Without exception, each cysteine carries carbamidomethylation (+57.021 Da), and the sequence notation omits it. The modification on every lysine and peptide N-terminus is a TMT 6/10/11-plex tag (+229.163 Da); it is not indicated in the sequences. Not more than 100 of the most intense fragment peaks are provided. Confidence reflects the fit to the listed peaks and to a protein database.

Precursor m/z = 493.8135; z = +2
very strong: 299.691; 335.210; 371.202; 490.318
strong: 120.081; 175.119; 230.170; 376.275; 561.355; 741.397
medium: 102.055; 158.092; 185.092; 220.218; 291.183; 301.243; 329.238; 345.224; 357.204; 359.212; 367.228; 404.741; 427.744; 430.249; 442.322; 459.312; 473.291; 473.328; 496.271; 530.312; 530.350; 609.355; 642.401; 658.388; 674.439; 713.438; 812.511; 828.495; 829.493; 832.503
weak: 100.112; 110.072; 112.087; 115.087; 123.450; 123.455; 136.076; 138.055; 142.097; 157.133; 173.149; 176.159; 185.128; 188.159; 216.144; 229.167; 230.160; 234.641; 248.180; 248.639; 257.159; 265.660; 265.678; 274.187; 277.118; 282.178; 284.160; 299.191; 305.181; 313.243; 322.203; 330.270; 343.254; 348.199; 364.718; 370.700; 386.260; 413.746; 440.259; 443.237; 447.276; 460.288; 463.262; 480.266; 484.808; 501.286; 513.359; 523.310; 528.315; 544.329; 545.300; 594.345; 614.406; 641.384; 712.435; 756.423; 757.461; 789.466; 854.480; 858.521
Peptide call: VIAEAVR (prob. 0.98)
Mods: only the fixed ones
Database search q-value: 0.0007
Order not fixed by the main ion series: none
Assignments: 230.170 (intact tag), 175.119 (y1), 713.438 (b5), 642.401 (b4), 345.224 (y3), 329.238 (b1), 658.388 (y6), 158.092 (y1-NH3), 102.055 (imm. E), 301.243 (a1), 442.322 (b2), 812.511 (b6), 513.359 (b3), 257.159 (y2-NH3), 545.300 (y5), 112.087 (imm. R-NH3), 274.187 (y2), 614.406 (a4), 484.808 (prec-H2O++)

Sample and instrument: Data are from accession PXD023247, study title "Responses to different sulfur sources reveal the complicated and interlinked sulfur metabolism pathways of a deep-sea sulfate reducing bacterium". Taxonomy: Oceanidesulfovibrio marinus. The protease here was trypsin. Mass spectrometer: Q Exactive Plus. Fragmentation method: HCD.